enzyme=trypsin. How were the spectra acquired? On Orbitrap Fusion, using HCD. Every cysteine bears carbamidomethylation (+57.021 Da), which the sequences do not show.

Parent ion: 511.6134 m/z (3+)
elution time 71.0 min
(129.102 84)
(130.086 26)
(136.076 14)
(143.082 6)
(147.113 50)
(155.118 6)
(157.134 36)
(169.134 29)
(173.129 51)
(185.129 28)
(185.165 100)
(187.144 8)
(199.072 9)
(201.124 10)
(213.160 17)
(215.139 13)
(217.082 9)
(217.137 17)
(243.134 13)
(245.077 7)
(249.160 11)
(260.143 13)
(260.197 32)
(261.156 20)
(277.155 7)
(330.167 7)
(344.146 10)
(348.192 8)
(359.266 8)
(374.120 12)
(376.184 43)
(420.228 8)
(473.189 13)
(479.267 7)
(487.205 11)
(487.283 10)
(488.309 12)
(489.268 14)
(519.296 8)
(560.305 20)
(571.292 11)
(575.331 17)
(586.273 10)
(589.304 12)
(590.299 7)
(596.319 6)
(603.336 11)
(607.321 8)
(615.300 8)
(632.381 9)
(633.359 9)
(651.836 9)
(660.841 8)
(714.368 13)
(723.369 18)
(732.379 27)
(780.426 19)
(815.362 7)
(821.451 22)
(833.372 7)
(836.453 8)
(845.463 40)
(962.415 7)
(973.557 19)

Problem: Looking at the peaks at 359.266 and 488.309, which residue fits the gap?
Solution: The gap amounts to 129.043; the matching residue is glutamate (E) at residue mass 129.043.

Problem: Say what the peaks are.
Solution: 147.113 [y1+ +K] | 260.197 [y2+ +I] | 359.266 [y3+ +V] | 488.309 [y4+ +E] | 603.336 [y5+ +D] | 732.379 [y6+ +E] | 845.463 [y7+ +I] | 973.557 [y8+ +K] | 487.283 [y8++] | 596.319 [y10++ +SM] | 660.841 [y11++ +E] | 213.160 [b2+ +VI] | 129.102 [y1-H2O+] | 130.086 [y1-NH3+] | 714.368 [y6-H2O+] | 651.836 [y11-H2O++] | 185.165 [a2+] | 330.167 [int(IES)] | 344.146 [int(DEV)] | 374.120 [int(EDE)] | 473.189 [int(EDEV)] | 487.205 [int(IEDE)]

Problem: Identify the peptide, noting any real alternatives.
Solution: VIESMKIEDEVIK, 99%

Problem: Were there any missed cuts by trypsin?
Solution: The enzyme failed to cut after K6, giving a count of 1.